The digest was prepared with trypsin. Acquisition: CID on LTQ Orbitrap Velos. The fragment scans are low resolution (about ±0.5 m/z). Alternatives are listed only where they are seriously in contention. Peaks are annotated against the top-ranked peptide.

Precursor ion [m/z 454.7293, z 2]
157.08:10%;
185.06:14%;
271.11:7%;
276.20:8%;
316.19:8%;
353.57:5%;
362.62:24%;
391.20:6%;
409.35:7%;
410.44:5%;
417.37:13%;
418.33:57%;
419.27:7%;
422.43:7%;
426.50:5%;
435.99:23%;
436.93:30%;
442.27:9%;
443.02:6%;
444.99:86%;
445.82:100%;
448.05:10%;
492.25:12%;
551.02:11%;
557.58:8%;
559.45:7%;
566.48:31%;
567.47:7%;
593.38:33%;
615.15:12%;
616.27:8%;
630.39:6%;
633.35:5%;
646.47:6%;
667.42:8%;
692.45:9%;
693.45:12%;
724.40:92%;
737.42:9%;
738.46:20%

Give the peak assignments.
276.20 y2 +TR, 391.20 y3 +D, 492.25 y4 +T, 593.38 y5 +T, 724.40 y6 +M, 362.62 y6^2, 185.06 b2 +AI, 316.19 b3 +M, 417.37 b4 +T, 633.35 b6 +TD, 157.08 a2 or y1-H2O, 445.82 prec-H2O^2

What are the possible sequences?
- AIMTTDTR | 99%

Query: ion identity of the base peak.
The peak at m/z 445.82 comes from prec-H2O^2, that is, the whole peptide after loss of water.

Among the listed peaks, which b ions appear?
b2, b3, b4 and b6.